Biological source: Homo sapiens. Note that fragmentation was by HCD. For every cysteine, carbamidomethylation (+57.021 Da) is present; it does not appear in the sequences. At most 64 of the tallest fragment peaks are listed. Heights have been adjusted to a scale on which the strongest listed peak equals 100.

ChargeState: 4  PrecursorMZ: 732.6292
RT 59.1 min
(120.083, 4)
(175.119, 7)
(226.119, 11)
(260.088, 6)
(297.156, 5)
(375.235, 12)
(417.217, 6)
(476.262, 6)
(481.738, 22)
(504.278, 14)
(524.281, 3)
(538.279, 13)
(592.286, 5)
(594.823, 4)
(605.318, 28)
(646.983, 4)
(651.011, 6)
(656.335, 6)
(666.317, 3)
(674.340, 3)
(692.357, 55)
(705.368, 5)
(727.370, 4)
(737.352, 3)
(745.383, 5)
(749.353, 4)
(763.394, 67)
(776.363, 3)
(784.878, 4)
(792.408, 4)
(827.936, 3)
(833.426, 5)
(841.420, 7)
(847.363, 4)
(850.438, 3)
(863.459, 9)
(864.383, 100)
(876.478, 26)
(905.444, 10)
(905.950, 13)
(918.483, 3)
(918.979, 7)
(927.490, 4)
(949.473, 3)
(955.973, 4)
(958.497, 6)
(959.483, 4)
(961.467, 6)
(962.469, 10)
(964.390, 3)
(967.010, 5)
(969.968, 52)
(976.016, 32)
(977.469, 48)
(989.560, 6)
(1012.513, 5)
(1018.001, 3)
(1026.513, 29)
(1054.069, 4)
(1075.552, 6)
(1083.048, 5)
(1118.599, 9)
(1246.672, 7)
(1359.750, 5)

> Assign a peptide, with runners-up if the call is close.
RTAFESGDLPQAASHLQELLASTESIR 99%

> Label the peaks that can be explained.
864.38 b(8), 763.39 y(7), 692.36 y(6), 969.97 b(18)^2, 977.47 b(9), 976.02 y(18)^2, 1026.51 b(19)^2, 605.32 y(5), 876.48 y(8), 504.28 y(4), 905.95 b(17)^2 isotope, 375.24 y(3), 226.12 internal-PQ, 905.44 b(17)^2, 863.46 y(16)^2, 1118.60 y(10), 918.98 y(17)-17^2, 175.12 y(1), 1246.67 y(11), 841.42 b(16)^2, 989.56 y(9), 260.09 internal-SGD, 476.26 b(4), 651.01 y(18)^3, 961.47 b(18)-17^2, 297.16 internal-PQA, 967.01 y(18)-18^2, 745.38 y(7)-18, 1359.75 y(12), 592.29 internal-PQAASH, 1083.05 b(20)^2, 120.08 F immonium, 784.88 b(15)^2, 847.36 b(8)-17, 749.35 b(7), 646.98 b(18)^3, 927.49 y(17)^2, 776.36 b(15)-17^2, 674.34 y(6)-18, 827.94 y(15)^2, 1018.00 b(19)-17^2, 918.48 y(17)-18^2, 949.47 a(9)

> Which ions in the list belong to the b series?
b4, b7, b8, b9, b15, b16, b17, b18, b19 and b20.

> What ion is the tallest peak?
For m/z 864.383, the assignment is b(8): the first 8 residues (RTAFESGD), charge 1+.